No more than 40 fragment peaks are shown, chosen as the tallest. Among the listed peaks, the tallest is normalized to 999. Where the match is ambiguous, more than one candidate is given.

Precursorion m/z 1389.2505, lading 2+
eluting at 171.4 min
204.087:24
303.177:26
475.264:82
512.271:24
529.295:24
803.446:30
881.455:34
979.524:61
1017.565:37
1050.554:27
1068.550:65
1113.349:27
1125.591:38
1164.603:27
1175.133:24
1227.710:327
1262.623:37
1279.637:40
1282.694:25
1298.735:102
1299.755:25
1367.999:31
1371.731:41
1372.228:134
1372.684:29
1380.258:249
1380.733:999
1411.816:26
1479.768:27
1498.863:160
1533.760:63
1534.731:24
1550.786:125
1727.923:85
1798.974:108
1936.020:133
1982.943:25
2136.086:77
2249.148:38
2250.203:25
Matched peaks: 303.177 is y3, 475.264 is y5, 512.271 is b5-NH3, 529.295 is b5, 803.446 is y8, 979.524 is b9, 1017.565 is y10, 1050.554 is b10, 1068.550 is y21++, 1164.603 is b11, 1227.710 is y12, 1262.623 is b12-NH3, 1279.637 is b12, 1298.735 is y13, 1380.258 is parent-H2O++, 1380.733 is parent-NH3++, 1411.816 is y14, 1479.768 is b14, 1498.863 is y15, 1533.760 is b15-NH3, 1550.786 is b15, 1727.923 is y17, 1798.974 is y18, 1936.020 is y19, 2136.086 is y21, 2249.148 is y22
Putative peptide: QSTLVIAEHANDSLAPITLNTITAAGR, probability 0.99
PTMs: none
Formula: C119H201N35O41
Precursor error: +5.2 ppm
Explained intensity: 86%
Cleavages seen: 14 of 26
From protein: Electron transfer flavoprotein subunit alpha, mitochondrial (Etfa, Q99LC5)
Organism: Mus musculus
Neutral mass: 2776.486 Da
Residues whose order the peaks leave open: Q1-V5, A7-E8, P16-I17, T18-L19, N20-I22, T23-A24, A25-R27

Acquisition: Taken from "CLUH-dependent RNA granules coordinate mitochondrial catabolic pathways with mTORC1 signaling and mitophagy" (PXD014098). The sample comes from Mus musculus. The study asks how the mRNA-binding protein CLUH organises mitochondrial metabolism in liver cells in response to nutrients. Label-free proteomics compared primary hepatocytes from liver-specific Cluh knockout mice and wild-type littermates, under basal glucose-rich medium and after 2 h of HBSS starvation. Proteins extracted in 4% SDS, acetone precipitated, reduced/alkylated, LysC/trypsin digested, SDB-RPS StageTip desalted; Easy nLC 1000 with 50 cm C18 column, 240 min gradient, Q Exactive Plus DDA top10 HCD; MaxQuant LFQ. enzyme=trypsin. Frag. method: HCD.